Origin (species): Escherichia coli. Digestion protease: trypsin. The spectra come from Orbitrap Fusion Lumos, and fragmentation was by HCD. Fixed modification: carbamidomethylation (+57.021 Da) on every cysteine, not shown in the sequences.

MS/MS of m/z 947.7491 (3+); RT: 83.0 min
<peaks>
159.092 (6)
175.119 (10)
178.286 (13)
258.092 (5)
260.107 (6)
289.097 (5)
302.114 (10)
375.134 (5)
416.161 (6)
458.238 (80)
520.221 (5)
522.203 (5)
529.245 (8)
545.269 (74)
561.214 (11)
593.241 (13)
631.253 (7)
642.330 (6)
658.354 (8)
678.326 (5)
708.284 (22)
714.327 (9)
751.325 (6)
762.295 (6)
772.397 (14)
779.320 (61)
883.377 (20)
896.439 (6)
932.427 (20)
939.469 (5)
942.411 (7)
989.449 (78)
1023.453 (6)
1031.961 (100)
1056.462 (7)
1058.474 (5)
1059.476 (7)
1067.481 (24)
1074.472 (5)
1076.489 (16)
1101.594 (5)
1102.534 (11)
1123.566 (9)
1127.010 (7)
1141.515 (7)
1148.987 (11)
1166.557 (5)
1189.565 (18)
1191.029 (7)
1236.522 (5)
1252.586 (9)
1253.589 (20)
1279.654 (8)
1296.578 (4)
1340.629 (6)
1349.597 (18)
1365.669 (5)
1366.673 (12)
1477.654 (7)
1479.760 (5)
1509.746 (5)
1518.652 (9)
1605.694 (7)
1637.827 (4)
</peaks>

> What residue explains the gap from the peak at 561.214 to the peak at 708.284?
Delta = 147.070; match: phenylalanine (F) (residue mass 147.068).

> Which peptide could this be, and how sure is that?
WDMQFAPSICQQCSIGCNISPGER (99%)

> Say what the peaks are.
1031.961 (y18(2+)) | 458.238 (y4) | 989.449 (y9) | 545.269 (y5) | 779.320 (b6) | 1067.481 (y19(2+)) | 708.284 (b5) | 883.377 (y15(2+)) | 932.427 (y8) | 1349.597 (y12) | 1189.565 (y11) | 1076.489 (b9) | 772.397 (y7) | 1102.534 (y10) | 561.214 (b4) | 175.119 (y1) | 302.114 (b2) | 714.327 (int. PSICQQ) | 658.354 (y6) | 1477.654 (y13) | 1059.476 (b9-H2O+i) | 260.107 (int. MQ) | 159.092 (imm. W) | 1023.453 (y18-NH3(2+)) | 751.325 (a6) | 762.295 (b6-NH3) | 1058.474 (b9-H2O) | 522.203 (int. DMQF) | 289.097 (int. CQ) | 1236.522 (b10) | 375.134 (int. DMQ)

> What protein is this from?
NADH-quinone oxidoreductase subunit G (nuoG, Q8XCX2), residues 219 to 242.

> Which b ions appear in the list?
b2, b4, b5, b6, b9 and b10.

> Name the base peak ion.
The peak at m/z 1031.961 is y18(2+): the last 18 residues (PSICQQCSIGCNISPGER), charge 2+.

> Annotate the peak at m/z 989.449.
Ion: y9. m/z: 989.449. Corresponds to the last 9 residues (GCNISPGER), charge 1+.